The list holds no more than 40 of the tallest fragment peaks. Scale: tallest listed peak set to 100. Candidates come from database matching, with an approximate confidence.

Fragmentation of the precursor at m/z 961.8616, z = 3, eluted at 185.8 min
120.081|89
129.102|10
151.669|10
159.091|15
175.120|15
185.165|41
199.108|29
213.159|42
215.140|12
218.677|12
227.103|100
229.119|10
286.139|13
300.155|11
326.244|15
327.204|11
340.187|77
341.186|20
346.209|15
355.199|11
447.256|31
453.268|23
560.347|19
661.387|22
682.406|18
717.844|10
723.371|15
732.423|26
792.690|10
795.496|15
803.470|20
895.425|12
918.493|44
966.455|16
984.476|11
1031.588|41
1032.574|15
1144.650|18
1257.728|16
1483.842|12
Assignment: LVLADGLIDASNFAPELIIDAATLTGAAK
How sure: almost certain
Mods: none
Chemical formula: C130H215N31O42
Theoretical neutral mass: 2882.5641 Da
Precursor error: -0.4 ppm
Matched intensity: 81%
Cleavages seen: 15 of 28
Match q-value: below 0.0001
Protein match: Peptidase B (pepB, B4EZU1)
Fragment matches: 120.081 [immonium F]; 129.102 [y1-H2O]; 185.165 [a2]; 199.108 [internal PE-CO]; 213.159 [b2]; 215.140 [internal TL]; 227.103 [internal PE]; 229.119 [internal ID]; 286.139 [internal DGL]; 300.155 [internal LAD]; 326.244 [b3]; 340.187 [internal PEL]; 346.209 [y4]; 447.256 [y5]; 453.268 [internal PELI]; 560.347 [y6]; 661.387 [y7]; 682.406 [b7]; 732.423 [y8]; 795.496 [b8]; 803.470 [y9]; 918.493 [y10]; 1031.588 [y11]; 1144.650 [y12]; 1257.728 [y13]; 1483.842 [y15]

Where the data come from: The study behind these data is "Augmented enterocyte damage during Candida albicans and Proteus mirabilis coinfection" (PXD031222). The study's record names Candida albicans and Proteus mirabilis HI4320. Sample details: strain: HI4320; medium: KBM cell culture medium; treatment: none (unconditioned medium); time: 5 h. Digested with trypsin. MS/MS acquired on Q Exactive HF.